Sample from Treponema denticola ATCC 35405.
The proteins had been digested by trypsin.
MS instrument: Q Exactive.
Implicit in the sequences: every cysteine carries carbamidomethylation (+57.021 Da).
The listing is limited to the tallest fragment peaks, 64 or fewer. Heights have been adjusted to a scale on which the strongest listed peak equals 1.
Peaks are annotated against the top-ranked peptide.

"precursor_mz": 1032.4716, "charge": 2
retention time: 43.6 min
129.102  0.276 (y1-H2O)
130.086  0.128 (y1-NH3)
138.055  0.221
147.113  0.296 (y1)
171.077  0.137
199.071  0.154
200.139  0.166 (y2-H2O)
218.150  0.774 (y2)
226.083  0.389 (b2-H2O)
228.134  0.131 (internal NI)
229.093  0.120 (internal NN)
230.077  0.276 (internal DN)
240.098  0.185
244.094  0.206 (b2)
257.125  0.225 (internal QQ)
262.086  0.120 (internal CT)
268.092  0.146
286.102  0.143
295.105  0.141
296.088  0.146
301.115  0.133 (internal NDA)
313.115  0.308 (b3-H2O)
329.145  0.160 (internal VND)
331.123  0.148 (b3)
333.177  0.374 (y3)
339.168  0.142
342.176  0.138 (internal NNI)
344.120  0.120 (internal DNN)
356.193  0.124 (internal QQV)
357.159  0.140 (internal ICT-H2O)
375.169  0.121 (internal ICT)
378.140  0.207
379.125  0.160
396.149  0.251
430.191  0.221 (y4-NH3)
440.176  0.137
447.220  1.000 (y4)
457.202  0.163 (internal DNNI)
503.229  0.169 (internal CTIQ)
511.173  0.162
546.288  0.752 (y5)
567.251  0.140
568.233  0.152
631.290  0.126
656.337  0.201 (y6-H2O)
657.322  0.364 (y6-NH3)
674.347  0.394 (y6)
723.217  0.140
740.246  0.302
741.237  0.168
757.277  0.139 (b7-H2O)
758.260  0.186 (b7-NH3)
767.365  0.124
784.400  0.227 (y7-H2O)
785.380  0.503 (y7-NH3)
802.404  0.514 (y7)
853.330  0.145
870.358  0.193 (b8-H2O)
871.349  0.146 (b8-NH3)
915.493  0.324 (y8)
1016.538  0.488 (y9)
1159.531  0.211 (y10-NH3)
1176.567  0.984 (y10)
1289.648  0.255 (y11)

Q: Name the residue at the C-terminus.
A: K = lysine.

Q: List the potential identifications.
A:
1. ENSTDNNICTIQQVNDAK, probability 99%

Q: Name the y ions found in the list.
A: y1, y2, y3, y4, y5, y6, y7, y8, y9, y10 and y11.

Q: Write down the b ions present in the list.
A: b2 and b3.

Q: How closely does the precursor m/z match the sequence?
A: The m/z should be 1032.4686 in theory, so the error is +2.9 ppm.

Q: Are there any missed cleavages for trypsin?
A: None.